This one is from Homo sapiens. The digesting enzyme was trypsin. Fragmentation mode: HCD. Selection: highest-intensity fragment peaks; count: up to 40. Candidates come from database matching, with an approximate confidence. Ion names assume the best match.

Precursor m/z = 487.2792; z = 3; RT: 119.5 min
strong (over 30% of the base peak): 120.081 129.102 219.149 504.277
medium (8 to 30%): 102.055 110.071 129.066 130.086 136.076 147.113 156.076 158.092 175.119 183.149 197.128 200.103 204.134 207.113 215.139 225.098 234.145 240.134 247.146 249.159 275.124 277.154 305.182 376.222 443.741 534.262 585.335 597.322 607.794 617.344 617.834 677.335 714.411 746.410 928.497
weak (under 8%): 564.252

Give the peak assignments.
ion	m/z
y1 +K	147.113
y2 +S	234.145
y3 +A	305.182
y4 +A	376.222
y8	714.411
b2 +FV	247.146
b4 +EK	504.277
b6 +LE	746.410
y1-H2O	129.102
y1-NH3	130.086
a2	219.149
GA internal	129.066
GAA internal	200.103
imm. E	102.055
imm. F	120.081

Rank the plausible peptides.
FVEKLEPIGAAASK
How sure: near certain, 99%